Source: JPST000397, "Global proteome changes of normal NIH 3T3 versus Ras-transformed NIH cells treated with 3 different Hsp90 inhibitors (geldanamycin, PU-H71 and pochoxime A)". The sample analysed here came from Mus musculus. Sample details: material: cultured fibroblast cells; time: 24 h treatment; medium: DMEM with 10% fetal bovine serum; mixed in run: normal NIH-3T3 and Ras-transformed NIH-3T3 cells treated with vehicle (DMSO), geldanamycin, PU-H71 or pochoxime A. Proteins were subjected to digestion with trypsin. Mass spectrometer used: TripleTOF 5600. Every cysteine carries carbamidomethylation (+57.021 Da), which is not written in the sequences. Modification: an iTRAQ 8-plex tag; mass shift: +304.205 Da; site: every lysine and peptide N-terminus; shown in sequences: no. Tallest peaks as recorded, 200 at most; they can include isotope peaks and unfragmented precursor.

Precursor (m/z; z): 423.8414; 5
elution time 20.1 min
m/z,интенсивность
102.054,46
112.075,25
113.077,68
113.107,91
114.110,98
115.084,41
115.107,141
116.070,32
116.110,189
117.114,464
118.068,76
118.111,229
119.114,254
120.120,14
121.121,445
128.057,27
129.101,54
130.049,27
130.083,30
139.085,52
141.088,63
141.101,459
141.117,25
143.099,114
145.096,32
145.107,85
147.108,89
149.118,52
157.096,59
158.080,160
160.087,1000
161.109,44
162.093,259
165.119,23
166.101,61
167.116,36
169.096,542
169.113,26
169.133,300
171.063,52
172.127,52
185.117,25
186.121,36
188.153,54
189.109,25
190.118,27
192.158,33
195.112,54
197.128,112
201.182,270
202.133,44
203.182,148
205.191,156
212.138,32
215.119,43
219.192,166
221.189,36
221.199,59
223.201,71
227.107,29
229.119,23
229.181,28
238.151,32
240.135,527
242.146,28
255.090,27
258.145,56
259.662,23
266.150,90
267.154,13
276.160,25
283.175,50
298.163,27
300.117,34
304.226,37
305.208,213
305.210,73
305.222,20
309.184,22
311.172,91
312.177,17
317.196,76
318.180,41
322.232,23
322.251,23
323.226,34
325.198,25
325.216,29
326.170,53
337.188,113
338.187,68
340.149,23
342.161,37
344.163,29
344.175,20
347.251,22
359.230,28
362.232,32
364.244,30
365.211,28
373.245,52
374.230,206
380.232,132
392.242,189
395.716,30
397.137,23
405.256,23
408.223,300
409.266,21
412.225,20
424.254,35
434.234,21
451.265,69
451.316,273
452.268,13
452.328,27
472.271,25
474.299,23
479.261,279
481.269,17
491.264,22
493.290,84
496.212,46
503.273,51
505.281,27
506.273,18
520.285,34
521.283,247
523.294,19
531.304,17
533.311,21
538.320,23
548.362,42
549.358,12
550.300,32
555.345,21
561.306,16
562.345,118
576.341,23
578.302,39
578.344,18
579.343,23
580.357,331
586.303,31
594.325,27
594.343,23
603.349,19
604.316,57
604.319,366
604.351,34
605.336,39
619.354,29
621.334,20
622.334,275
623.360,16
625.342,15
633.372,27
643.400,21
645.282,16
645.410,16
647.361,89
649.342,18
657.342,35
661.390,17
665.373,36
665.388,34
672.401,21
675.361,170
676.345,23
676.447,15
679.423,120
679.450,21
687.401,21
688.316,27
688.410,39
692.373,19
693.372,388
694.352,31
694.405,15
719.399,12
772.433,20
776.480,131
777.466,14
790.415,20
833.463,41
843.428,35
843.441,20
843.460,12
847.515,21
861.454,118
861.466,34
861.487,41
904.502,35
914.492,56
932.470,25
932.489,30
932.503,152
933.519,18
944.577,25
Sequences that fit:
* SETAPAAPAAPAPVEK (very high)
Modifications: only the fixed ones
Formula: C80[13C]14H155N23[15N]2O29
Precursor error: -6.0 ppm
Backbone bonds with an ion: 13 of 15
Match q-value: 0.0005
Protein match: Histone H1.3 (H1-3, P43277)
Protein's organism: Mus musculus
Order taken from the database: P8-A10
Interpreted peaks: 102.054 is E immonium | 113.107 is tag reporter | 114.110 is tag reporter | 115.107 is tag reporter | 116.110 is tag reporter | 117.114 is tag reporter | 118.111 is tag reporter | 119.114 is tag reporter | 120.120 is tag reporter | 121.121 is tag reporter | 240.135 is internal APA | 266.150 is internal PAP | 267.154 is internal PAP 13C | 305.210 is intact tag | 311.172 is internal APAA | 312.177 is internal APAA 13C | 326.170 is internal PVE | 337.188 is internal PAAP | 364.244 is a1 | 380.232 is y4-NH3 2+ | 392.242 is b1 | 408.223 is internal PAAPA | 451.316 is y1 | 479.261 is internal PAAPAA | 493.290 is a2 | 503.273 is b2-H2O | 521.283 is b2 | 562.345 is y2-H2O | 580.357 is y2 | 594.343 is a3 | 604.319 is b3-H2O | 619.354 is y10-NH3 2+ | 622.334 is b3 | 665.373 is a4 | 675.361 is b4-H2O | 679.423 is y3 | 693.372 is b4 | 776.480 is y4 | 790.415 is b5 | 833.463 is a6 | 843.441 is b6-H2O | 847.515 is y5 | 861.466 is b6 | 904.502 is a7 | 914.492 is b7-H2O | 932.503 is b7 | 944.577 is y6